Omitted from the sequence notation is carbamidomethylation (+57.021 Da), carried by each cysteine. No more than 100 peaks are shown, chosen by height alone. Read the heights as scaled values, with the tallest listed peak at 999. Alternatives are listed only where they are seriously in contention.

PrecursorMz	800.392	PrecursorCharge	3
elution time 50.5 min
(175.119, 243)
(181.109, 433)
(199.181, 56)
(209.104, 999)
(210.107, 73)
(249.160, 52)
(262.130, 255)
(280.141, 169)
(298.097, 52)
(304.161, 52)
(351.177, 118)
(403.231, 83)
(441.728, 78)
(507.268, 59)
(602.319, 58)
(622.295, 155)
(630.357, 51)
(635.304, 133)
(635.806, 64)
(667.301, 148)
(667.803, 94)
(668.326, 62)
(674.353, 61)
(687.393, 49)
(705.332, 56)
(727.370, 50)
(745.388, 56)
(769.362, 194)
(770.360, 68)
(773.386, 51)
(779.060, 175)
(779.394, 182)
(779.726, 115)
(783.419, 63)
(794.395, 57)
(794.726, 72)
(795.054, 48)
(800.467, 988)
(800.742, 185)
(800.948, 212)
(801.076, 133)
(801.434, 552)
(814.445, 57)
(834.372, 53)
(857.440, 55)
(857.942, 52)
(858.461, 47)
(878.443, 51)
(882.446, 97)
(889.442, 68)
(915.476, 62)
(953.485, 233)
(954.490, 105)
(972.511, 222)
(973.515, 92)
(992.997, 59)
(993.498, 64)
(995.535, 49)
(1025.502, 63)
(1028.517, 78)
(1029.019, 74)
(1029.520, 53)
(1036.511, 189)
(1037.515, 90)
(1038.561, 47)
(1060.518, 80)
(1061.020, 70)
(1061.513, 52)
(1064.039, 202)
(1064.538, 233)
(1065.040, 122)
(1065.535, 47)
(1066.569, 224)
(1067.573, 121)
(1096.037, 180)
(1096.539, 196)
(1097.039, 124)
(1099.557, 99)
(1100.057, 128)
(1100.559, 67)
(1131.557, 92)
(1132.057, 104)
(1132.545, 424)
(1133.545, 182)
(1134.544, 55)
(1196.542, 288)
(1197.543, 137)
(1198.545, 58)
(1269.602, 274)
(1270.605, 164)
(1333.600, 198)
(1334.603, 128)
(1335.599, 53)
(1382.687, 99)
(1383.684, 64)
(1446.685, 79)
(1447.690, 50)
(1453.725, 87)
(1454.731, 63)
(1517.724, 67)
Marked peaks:
y(1)+: 175.12
y(2)+: 304.16
y(3)+: 403.23
y(5)+: 630.36
y(7)+: 878.44
y(9)+: 1036.51
y(10)+: 1196.54
y(11)+: 1333.60
y(11)++: 667.30
y(12)+: 1446.69
y(13)+: 1517.72
y(15)++: 889.44
y(19)++: 1060.52
y(20)++: 1096.04
y(21)++: 1131.56
b(2)+: 209.10
b(3)+: 280.14
b(4)+: 351.18
b(6)+: 507.27
b(7)+: 622.30
b(8)+: 769.36
b(9)+: 882.45
b(9)++: 441.73
b(10)+: 953.49
b(11)+: 1066.57
b(12)++: 602.32
y(7)-CH4SO+: 814.45
y(9)-CH4SO+: 972.51
y(10)-CH4SO+: 1132.55
y(11)-CH4SO+: 1269.60
y(11)-CH4SO++: 635.30
y(12)-CH4SO+: 1382.69
y(13)-CH4SO+: 1453.73
y(15)-CH4SO++: 857.44
y(19)-CH4SO++: 1028.52
y(20)-CH4SO++: 1064.04
y(21)-CH4SO++: 1099.56
b(3)-H2O+: 262.13
a(2)+: 181.11
p-CH4SO+++: 779.06
p-H2O+++: 794.40
internal HC: 298.10
b(2)+ 13C: 210.11
y(11)-CH4SO++ 13C: 635.81
y(11)++ 13C: 667.80
b(8)+ 13C: 770.36
p-CH4SO+++ 13C: 779.39
p-CH4SO+++ 13C2: 779.73
p-H2O+++ 13C: 794.73
p-H2O+++ 13C2: 795.05
y(15)-CH4SO++ 13C: 857.94
b(10)+ 13C: 954.49
y(9)-CH4SO+ 13C: 973.52
y(19)-CH4SO++ 13C: 1029.02
y(19)-CH4SO++ 13C2: 1029.52
y(9)+ 13C: 1037.52
y(19)++ 13C: 1061.02
y(19)++ 13C2: 1061.51
y(20)-CH4SO++ 13C: 1064.54
y(20)-CH4SO++ 13C2: 1065.04
y(20)-CH4SO++ 13C3: 1065.54
b(11)+ 13C: 1067.57
y(20)++ 13C: 1096.54
y(20)++ 13C2: 1097.04
y(21)-CH4SO++ 13C: 1100.06
y(21)-CH4SO++ 13C2: 1100.56
y(21)++ 13C: 1132.06
y(10)-CH4SO+ 13C: 1133.55
y(10)-CH4SO+ 13C2: 1134.54
y(10)+ 13C: 1197.54
y(10)+ 13C2: 1198.55
y(11)-CH4SO+ 13C: 1270.61
y(11)+ 13C: 1334.60
y(11)+ 13C2: 1335.60
y(12)-CH4SO+ 13C: 1383.68
y(12)+ 13C: 1447.69
y(13)-CH4SO+ 13C: 1454.73
Proposed peptides:
#1 HAAAGVDFLALHCGTTM(ox)NIVER (firm, 99%)
Observed mass: 2398.154 Da | Order taken from the database: G5-V6, G14-T15, T16-M17, N18-I19

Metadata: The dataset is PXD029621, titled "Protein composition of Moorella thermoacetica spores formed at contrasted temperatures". This one is from Moorella thermoacetica ATCC 39073. Spores lysed by bead beating, proteins given a short SDS-PAGE migration and in-gel trypsin digestion; nanoLC C18 75-min gradient on a Q Exactive Plus, data-dependent HCD, label-free spectral counting. Recorded for this sample: strain: ATCC 39073; material: spores; treatment: sporulation at 55 °C; medium: meat liver agar; extract: total spore protein extract. enzyme=trypsin. Mass spectrometer Exactive Plus, fragmentation HCD.